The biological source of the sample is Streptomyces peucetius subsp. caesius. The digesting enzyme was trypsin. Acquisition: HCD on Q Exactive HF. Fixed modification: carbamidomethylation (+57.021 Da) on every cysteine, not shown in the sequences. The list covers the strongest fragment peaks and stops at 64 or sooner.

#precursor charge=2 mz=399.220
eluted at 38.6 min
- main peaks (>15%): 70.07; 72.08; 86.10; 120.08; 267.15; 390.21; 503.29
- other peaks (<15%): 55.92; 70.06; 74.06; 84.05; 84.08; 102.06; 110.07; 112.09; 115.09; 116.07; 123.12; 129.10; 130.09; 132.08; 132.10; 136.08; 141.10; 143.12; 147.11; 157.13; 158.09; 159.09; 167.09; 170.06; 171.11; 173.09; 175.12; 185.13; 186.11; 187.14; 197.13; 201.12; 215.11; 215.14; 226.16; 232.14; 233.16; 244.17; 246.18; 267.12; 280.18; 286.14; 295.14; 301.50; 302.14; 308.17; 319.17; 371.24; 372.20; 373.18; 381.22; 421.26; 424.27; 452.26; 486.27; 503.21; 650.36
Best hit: FFLASGR
Est. probability: 0.95
Formula: C38H56N10O9 | Matched intensity: 65% | Cleavages seen: 6 of 6 | Measured neutral mass: 796.425 Da | Stretches of unproven order: none
Fragment ions: {"imm. F": 120.08, "y(5)": 503.29, "a(2)": 267.15, "imm. L/I": 86.10, "y(4)": 390.21, "b(2)": 295.14, "y(1)": 175.12, "y(3)": 319.17, "int. LA": 185.13, "int. LA-CO": 157.13, "y(1)-NH3": 158.09, "y(6)": 650.36, "y(3)-NH3": 302.14, "y(2)-NH3": 215.11, "y(5)-NH3": 486.27, "imm. R-NH3": 112.09, "y(4)-NH3": 373.18, "y(2)": 232.14, "y(4)-H2O": 372.20}